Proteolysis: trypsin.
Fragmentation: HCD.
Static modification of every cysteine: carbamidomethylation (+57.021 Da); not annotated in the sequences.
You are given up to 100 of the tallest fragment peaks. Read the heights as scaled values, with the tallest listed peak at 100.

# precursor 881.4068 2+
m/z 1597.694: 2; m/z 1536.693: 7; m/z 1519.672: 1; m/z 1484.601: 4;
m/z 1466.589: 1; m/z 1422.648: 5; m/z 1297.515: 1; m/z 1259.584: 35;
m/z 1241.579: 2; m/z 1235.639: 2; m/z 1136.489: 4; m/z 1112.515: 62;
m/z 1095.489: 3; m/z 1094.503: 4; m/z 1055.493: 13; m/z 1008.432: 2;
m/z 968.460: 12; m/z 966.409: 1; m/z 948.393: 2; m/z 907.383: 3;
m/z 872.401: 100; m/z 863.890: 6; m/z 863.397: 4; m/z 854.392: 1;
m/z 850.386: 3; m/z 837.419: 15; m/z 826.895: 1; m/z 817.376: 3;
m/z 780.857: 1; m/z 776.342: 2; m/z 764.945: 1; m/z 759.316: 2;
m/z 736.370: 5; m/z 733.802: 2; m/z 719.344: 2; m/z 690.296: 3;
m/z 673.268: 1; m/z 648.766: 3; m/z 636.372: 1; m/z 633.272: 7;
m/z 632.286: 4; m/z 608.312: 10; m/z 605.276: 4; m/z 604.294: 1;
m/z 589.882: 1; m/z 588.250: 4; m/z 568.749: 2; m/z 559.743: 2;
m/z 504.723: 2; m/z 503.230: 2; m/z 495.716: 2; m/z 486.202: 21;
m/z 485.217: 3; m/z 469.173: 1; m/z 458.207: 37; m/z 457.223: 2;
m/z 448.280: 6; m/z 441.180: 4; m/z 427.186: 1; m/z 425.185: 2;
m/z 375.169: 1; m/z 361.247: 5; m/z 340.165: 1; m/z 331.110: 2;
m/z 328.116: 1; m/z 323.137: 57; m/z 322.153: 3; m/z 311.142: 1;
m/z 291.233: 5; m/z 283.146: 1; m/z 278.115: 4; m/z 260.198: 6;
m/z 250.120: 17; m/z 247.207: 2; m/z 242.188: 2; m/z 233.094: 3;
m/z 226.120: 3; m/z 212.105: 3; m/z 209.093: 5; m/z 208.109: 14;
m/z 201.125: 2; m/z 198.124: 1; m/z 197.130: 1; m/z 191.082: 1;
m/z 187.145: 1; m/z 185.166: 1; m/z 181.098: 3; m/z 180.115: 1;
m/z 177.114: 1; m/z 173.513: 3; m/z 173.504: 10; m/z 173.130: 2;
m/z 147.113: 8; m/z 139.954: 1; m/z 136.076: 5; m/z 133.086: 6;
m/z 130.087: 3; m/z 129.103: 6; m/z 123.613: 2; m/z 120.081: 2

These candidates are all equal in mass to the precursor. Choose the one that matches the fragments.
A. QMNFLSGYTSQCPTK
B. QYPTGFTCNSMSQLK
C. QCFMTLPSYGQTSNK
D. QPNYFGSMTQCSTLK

Choice D, QPNYFGSMTQCSTLK. Matched b and y fragment ions: 3 for A, 3 for B, 2 for C and 17 for D.

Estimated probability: 0.99
Fragment ions:
120.081  imm. F
129.103  y1-H2O
130.087  y1-NH3
136.076  imm. Y
147.113  y1
198.124  a2
208.109  b2-H2O
209.093  b2-NH3
212.105  internal-PN
226.120  b2
242.188  y2-H2O
250.120  internal-NY-CO
260.198  y2
278.115  internal-NY
283.146  internal-YF-CO
311.142  internal-YF
322.153  b3-H2O
323.137  b3-NH3
340.165  b3
361.247  y3
375.169  internal-PNY
425.185  internal-NYF
448.280  y4
485.217  b4-H2O
486.202  b4-NH3
503.230  b4
608.312  y5
632.286  b5-H2O
633.272  b5-NH3
690.296  b6-NH3
719.344  y6-NH3
736.370  y6
776.342  b7-H2O
817.376  y14++
837.419  y7
872.401  p-H2O++
907.383  b8-H2O
968.460  y8
1008.432  b9-H2O
1055.493  y9
1094.503  y10-H2O
1095.489  y10-NH3
1112.515  y10
1136.489  b10-H2O
1241.579  y11-H2O
1259.584  y11
1297.515  b11-NH3
1422.648  y12
1484.601  b13-H2O
1519.672  y13-NH3
1536.693  y13
1597.694  b14-H2O